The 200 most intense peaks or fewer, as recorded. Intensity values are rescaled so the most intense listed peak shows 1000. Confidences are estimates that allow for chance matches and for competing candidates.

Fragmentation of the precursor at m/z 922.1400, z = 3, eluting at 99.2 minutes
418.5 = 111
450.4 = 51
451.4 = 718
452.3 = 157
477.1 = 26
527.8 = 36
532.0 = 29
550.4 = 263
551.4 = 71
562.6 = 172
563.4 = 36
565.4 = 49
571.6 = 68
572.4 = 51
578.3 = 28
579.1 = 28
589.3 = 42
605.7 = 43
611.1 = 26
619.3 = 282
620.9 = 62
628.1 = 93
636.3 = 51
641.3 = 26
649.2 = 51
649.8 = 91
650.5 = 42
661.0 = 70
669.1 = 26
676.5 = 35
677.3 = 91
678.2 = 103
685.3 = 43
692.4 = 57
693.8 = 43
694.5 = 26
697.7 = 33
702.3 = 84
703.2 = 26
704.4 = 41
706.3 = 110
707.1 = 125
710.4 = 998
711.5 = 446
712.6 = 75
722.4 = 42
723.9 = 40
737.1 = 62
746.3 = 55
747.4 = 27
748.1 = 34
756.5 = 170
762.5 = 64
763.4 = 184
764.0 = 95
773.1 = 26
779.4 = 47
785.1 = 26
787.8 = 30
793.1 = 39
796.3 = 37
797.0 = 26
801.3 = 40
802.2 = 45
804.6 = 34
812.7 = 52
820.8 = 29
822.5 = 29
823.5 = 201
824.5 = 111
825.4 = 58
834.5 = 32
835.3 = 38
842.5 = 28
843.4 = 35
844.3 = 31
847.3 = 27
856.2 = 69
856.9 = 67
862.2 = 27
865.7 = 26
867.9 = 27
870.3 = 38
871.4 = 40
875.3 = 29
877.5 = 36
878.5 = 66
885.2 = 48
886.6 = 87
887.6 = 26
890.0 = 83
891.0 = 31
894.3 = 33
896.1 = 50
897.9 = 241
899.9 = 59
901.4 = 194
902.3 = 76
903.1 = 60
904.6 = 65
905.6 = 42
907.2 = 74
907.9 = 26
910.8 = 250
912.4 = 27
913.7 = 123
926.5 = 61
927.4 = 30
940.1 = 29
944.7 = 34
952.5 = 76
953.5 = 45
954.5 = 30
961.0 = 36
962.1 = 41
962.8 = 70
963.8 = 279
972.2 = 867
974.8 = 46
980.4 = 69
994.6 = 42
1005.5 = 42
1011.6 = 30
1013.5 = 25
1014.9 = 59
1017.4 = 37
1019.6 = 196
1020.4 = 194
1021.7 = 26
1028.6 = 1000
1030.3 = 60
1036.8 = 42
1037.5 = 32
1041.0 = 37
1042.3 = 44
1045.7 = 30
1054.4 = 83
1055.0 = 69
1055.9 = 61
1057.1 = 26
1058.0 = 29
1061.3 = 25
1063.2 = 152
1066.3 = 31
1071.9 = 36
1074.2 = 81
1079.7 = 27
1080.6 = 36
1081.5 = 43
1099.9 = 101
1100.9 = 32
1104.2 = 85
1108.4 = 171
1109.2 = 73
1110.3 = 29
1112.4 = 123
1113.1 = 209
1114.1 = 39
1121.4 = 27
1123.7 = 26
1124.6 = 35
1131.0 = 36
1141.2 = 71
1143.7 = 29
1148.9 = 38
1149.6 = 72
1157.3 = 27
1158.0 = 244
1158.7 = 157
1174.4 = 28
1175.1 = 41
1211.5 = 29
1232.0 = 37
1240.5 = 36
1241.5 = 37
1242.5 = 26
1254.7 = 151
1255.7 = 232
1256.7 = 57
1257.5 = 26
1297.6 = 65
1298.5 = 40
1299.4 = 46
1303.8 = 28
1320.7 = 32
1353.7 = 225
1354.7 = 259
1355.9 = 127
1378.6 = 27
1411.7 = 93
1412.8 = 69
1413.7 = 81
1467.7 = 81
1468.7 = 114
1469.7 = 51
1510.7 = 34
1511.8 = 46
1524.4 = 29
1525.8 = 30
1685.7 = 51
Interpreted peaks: y1 451.4 | y1 iso1 452.3 | y2 550.4 | y2 iso1 551.4 | b2 578.3 | b9 2+ 628.1 | b10 2+ 677.3 | y9 2+ 706.3 | y3 710.4 | y3 iso1 711.5 | b4 722.4 | b5 779.4 | y4 823.5 | y4 iso1 824.5 | b14-H2O 2+ 897.9 | b6 926.5 | b6 iso1 927.4 | y5 952.5 | y5 iso1 953.5 | y6 1080.6 | b17 2+ 1108.4 | b18 2+ 1158.0 | b9 1254.7 | y8 1297.6 | y8 iso1 1298.5 | b10 1353.7 | y9 1411.7 | y9 iso1 1412.8 | b11 1467.7
First choice: (+304.21)-LC(+57.02)GSGFQSIVNGC(+57.02)QEIC(+57.02)VK(+304.21)
Certainty: 99%
Formula: C105[13C]14H196N28[15N]4O36S3; Calculated mass: 2763.4003 Da; Precursor error: -0.8 ppm; Cleavages seen: 13 of 18; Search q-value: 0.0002; Species: Homo sapiens; Neutral mass: 2763.398 Da

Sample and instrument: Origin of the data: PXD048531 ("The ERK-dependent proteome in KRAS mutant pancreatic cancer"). Source species: Homo sapiens. Conditions of this sample: material: cultured cells; health: pancreatic ductal adenocarcinoma (KRAS mutant); extract: total peptides (global proteome); multiplexed conditions: SCH772984 1 uM vs vehicle (DMSO), 1 h and 24 h; fraction: 16. Cleavage enzyme: trypsin. Acquired on Orbitrap Fusion Lumos with CID. Expect fragment mass errors of up to 0.5 m/z.